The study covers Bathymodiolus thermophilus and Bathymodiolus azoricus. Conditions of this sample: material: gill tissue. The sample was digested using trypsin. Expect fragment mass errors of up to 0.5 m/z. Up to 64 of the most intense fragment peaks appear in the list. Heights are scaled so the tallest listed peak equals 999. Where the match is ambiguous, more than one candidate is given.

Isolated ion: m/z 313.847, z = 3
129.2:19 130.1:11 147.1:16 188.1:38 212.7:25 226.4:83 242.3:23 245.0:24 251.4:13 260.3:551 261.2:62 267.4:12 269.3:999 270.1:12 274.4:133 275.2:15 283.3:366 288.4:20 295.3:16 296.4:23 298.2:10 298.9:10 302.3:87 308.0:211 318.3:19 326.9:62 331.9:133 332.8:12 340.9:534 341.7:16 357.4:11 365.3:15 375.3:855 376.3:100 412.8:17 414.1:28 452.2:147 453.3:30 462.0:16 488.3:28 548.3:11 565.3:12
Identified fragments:
  260.3 y2
  375.3 y3
  188.1 y3++
  488.3 y4
  245.0 y4++
  288.4 y5++
  414.1 y7++
  452.2 b4
  283.3 b5++
  340.9 b6++
  242.3 y2-H2O
  274.4 b5-H2O++
  331.9 b6-H2O++
  308.0 parent-H2O+++
  376.3 y3 13C
  453.3 b4 13C
Suggested sequence: IHNSLDIK (confidence 0.99)
Calculated monoisotopic mass: 938.5185 Da
Explained intensity: 67%
Residues the ladder does not order: H2-N3, I7-K8